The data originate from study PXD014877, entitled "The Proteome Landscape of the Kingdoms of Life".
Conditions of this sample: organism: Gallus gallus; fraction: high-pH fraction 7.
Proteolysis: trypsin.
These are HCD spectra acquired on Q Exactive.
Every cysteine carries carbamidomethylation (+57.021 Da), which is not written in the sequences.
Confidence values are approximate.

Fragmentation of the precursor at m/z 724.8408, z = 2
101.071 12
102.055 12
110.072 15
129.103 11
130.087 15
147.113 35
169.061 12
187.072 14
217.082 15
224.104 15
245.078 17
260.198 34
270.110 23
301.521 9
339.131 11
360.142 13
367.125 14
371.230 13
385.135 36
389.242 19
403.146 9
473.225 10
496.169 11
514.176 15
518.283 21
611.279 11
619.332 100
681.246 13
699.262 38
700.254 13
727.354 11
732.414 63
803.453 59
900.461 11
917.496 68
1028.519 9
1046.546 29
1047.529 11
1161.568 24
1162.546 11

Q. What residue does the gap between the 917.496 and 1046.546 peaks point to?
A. The spacing of 129.050 matches glutamate (E), whose residue mass is 129.043.

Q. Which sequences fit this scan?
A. EGTDENAITEEIK (0.99)

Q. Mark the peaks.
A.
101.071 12 unknown
102.055 12 a1
110.072 15 unknown
129.103 11 y1-H2O
130.087 15 y1-NH3
147.113 35 y1
169.061 12 b2-H2O
187.072 14 b2
217.082 15 int. TD
224.104 15 unknown
245.078 17 int. DE
260.198 34 y2
270.110 23 b3-H2O
301.521 9 unknown
339.131 11 unknown
360.142 13 int. TEE
367.125 14 unknown
371.230 13 y3-H2O
385.135 36 b4-H2O
389.242 19 y3
403.146 9 b4
473.225 10 int. ITEE
496.169 11 unknown
514.176 15 b5-H2O
518.283 21 y4
611.279 11 unknown
619.332 100 y5
681.246 13 unknown
699.262 38 b7-H2O
700.254 13 unknown
727.354 11 unknown
732.414 63 y6
803.453 59 y7
900.461 11 unknown
917.496 68 y8
1028.519 9 unknown
1046.546 29 y9
1047.529 11 unknown
1161.568 24 y10
1162.546 11 unknown

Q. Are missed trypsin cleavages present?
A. Zero.

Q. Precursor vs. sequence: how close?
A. Error in ppm: -0.5 (calculated m/z 724.8412).

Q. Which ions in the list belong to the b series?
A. b2 and b4.

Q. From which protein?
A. Centromere protein F (CENPF, A0A8V0Z9Z7, Gallus gallus), residues 2659 to 2671; it is shared, with other genes numbering 2.